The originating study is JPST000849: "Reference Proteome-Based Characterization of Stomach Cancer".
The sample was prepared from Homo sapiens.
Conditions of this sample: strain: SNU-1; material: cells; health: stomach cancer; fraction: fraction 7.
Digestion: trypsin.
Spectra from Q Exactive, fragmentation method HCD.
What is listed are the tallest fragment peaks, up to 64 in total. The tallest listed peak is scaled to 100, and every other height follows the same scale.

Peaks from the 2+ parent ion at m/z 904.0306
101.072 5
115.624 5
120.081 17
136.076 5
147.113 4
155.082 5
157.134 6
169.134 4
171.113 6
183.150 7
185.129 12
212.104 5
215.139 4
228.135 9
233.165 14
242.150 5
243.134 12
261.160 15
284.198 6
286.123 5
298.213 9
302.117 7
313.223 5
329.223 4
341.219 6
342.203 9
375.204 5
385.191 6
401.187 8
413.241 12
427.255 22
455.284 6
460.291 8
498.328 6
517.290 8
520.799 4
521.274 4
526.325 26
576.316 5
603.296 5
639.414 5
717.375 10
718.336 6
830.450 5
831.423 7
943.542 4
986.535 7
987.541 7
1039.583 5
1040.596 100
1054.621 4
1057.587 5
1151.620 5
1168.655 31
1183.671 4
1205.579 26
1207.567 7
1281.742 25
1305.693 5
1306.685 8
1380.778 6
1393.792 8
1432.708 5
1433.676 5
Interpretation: ALIEVLQPLIAEHQAR(+6) [0.99]
Mods: a heavy SILAC label on R16; Formula: C75[13C]6H137N23O23; Theoretical neutral mass: 1806.0459 Da; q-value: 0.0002; From protein: Tryptophan--tRNA ligase, cytoplasmic (WARS1, P23381); Position in protein: 433-448; Organism: Homo sapiens; Measured neutral mass: 1806.047 Da; Stretches of unproven order: A1-L2, A11-E12, H13-R16
Explained peaks: 101.072 (imm. Q) | 157.134 (a2) | 185.129 (b2) | 215.139 (internal IE-CO) | 242.150 (internal LQ) | 243.134 (internal IE) | 298.213 (b3) | 341.219 (internal VLQ) | 342.203 (internal IEV) | 427.255 (b4) | 455.284 (internal LIEV) | 498.328 (a5) | 517.290 (y4) | 520.799 (y9^2+) | 526.325 (b5) | 576.316 (y10-NH3^2+) | 639.414 (b6) | 717.375 (y6) | 830.450 (y7) | 943.542 (y8) | 1040.596 (y9) | 1151.620 (y10-NH3) | 1168.655 (y10) | 1281.742 (y11)